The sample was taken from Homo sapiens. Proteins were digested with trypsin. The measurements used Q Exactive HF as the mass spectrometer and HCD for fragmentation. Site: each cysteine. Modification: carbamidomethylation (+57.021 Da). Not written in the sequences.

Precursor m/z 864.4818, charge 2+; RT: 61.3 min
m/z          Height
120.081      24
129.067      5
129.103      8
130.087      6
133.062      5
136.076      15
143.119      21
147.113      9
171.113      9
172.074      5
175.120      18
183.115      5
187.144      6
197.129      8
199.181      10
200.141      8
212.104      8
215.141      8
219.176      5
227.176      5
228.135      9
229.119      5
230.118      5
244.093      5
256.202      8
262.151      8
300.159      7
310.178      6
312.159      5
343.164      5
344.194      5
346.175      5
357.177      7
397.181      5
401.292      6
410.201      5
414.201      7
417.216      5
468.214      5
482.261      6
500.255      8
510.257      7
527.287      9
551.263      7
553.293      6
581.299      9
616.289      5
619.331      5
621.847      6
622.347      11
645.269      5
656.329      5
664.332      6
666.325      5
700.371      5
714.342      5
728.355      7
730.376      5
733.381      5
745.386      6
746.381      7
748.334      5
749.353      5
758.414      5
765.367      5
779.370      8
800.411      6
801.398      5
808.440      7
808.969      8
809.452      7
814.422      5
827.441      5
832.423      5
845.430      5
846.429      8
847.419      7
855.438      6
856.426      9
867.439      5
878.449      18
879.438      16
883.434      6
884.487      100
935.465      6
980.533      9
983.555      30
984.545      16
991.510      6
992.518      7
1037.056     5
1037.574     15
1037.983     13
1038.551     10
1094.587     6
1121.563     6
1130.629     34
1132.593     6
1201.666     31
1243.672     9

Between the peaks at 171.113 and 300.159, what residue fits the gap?
The gap amounts to 129.046; the matching residue is glutamate (E) at residue mass 129.043.

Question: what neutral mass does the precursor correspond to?
That works out to 1726.949 Da: (m/z − 1.00728) × 2.

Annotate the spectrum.
* 175.120 = y1
* 401.292 = y3
* 884.487 = y8
* 983.555 = y9
* 1130.629 = y10
* 1201.666 = y11
* 171.113 = b2
* 300.159 = b3
* 414.201 = b4
* 527.287 = b5
* 745.386 = b7
* 397.181 = b4-NH3
* 510.257 = b5-NH3
* 581.299 = b6-NH3
* 728.355 = b7-NH3
* 827.441 = b8-NH3
* 143.119 = a2
* 357.177 = internal IEN
* 120.081 = imm F

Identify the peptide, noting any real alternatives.
- GIENLAFVPSSPDILR (0.99)

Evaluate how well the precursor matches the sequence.
The expected m/z is 864.4700, making the error +13.7 ppm.